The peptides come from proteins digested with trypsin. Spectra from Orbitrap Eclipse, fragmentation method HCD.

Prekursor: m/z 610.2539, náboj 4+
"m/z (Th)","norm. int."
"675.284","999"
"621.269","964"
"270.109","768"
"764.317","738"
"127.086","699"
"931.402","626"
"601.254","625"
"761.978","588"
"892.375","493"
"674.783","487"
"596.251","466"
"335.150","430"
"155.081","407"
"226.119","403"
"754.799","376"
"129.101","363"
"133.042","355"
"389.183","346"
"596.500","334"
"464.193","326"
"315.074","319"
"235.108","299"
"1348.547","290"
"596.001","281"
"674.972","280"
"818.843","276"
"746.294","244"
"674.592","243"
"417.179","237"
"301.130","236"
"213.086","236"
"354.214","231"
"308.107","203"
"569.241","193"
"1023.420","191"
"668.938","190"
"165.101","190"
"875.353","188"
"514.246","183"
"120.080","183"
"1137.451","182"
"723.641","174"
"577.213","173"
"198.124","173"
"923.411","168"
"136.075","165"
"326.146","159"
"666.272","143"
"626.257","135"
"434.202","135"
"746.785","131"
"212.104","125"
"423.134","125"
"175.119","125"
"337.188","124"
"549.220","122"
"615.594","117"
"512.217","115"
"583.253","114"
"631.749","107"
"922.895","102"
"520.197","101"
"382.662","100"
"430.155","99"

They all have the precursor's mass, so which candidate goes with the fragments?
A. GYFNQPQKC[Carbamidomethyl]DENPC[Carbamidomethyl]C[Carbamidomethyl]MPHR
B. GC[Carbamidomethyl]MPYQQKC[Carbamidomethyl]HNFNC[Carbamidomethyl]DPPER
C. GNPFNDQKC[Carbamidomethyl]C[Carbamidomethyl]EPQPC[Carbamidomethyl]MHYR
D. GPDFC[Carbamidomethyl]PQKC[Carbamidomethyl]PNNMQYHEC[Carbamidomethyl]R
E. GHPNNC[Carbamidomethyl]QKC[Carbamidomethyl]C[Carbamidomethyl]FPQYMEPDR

Which one? D, GPDFC[Carbamidomethyl]PQKC[Carbamidomethyl]PNNMQYHEC[Carbamidomethyl]R.

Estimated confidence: 0.99
Fragment ions: 175.119 [y1], 335.150 [y2], 464.193 [y3], 601.254 [y4], 301.130 [y4++], 764.317 [y5], 382.662 [y5++], 892.375 [y6], 1023.420 [y7], 512.217 [y7++], 1137.451 [y8], 569.241 [y8++], 626.257 [y9++], 1348.547 [y10], 674.783 [y10++], 754.799 [y11++], 818.843 [y12++], 931.402 [y14++], 621.269 [y14+++], 723.641 [y16+++], 761.978 [y17+++], 596.001 [y18++++], 155.081 [b2], 270.109 [b3], 417.179 [b4], 577.213 [b5], 746.294 [y5-H2O], 875.353 [y6-NH3], 666.272 [y10-NH3++], 922.895 [y14-NH3++], 127.086 [a2], 389.183 [a4], 198.124 [internal-PQ-CO], 212.104 [internal-PN], 213.086 [internal-PD], 226.119 [internal-PQ], 308.107 [internal-FC[Carbamidomethyl]], 326.146 [internal-PNN], 354.214 [internal-PQK], 423.134 [internal-DFC[Carbamidomethyl]], 514.246 [internal-C[Carbamidomethyl]PQK], 120.080 [Imm-F], 133.042 [Imm-C(cam)], 136.075 [Imm-Y], 596.251 [y18++++ isotope], 596.500 [y18++++ 2nd isotope]